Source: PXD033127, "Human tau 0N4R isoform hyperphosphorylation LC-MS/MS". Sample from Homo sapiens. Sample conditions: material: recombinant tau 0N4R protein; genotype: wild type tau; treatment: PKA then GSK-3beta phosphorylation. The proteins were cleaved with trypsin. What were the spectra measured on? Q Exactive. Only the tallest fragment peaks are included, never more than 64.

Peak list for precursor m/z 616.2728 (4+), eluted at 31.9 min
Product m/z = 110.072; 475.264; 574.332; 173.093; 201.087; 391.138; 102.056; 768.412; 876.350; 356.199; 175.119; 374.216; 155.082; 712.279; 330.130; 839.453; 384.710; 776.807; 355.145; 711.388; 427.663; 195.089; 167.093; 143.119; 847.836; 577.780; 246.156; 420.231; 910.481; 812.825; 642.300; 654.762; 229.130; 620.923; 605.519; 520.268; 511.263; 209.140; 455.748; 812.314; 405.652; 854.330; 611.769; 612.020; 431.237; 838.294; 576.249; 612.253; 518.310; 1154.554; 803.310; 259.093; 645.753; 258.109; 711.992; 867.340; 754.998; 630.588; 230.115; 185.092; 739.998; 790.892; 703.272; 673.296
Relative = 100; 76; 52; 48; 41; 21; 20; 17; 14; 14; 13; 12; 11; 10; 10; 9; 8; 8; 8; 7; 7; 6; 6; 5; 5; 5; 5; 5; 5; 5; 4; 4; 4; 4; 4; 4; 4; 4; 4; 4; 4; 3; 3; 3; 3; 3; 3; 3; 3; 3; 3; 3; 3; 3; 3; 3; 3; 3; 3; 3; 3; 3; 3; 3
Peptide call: AEEAGIGDTPSLEDEAAGHVTQAR + a calcium ion in place of two protons (+37.947 Da) (site open), 0.90
Peaks accounted for: {"y(1)": 175.119, "y(2)": 246.156, "y(3)": 374.216, "y(4)": 475.264, "y(5)": 574.332, "y(6)": 711.388, "y(6)²⁺": 356.199, "y(7)": 768.412, "y(7)²⁺": 384.710, "y(8)": 839.453, "y(8)²⁺": 420.231, "y(9)": 910.481, "y(9)²⁺": 455.748, "y(10)²⁺": 520.268, "y(11)": 1154.554, "y(11)²⁺": 577.780, "y(12)²⁺": 642.300, "y(15)²⁺": 790.892, "b(2)": 201.087, "b(3)": 330.130, "y(2)-NH3": 229.130, "y(10)-H2O²⁺": 511.263, "a(2)": 173.093, "p-H2O⁴⁺": 611.769, "p-NH3⁴⁺": 612.020, "internal GH-CO": 167.093, "internal PS": 185.092, "internal GH": 195.089, "internal TQ": 230.115, "internal EAG": 258.109, "internal EE": 259.093, "immonium E": 102.056, "immonium H": 110.072}